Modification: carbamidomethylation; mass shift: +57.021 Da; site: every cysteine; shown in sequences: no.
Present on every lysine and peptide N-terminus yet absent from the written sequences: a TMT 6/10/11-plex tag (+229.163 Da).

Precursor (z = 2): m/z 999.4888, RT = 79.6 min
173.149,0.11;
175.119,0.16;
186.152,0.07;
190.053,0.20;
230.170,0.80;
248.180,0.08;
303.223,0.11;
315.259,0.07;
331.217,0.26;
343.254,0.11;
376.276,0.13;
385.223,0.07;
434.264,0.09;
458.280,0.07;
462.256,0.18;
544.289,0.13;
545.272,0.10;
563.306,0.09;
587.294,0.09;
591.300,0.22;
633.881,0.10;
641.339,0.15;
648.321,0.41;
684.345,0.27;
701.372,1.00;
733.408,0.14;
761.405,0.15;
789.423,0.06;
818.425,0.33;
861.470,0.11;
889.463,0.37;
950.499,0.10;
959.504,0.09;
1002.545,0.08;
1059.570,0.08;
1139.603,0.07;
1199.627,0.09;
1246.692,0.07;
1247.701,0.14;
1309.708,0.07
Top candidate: TMEGIGAIGGT[Phospho]PPAFNR 99%
Monoisotopic mass: 1996.9645 Da
Share of listed intensity explained: 75%
Bond coverage: 11 of 16
Ions assigned: 175.12 y1 | 230.17 cleaved tag | 303.22 a1 | 331.22 b1 | 434.26 a2 | 462.26 b2 | 563.31 a3 | 587.29 y5-NH3 | 591.30 b3 | 648.32 b4 | 684.35 y6-NH3 | 701.37 y6 | 733.41 a5 | 761.41 b5 | 818.43 b6 | 861.47 a7 | 889.46 b7 | 950.50 precursor-H3PO4++ | 1002.55 b8 | 1059.57 b9 | 1139.60 y12-H3PO4 | 1199.63 b11-H3PO4 | 1309.71 y14-H3PO4

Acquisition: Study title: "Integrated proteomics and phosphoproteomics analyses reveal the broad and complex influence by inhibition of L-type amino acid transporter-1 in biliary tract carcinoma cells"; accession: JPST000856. The material is from Homo sapiens. Conditions of this sample: strain: HuCCT1; material: biliary tract cancer cells; extract: IMAC phosphopeptide enrichment. Cleavage enzyme: trypsin. Spectra from Q Exactive.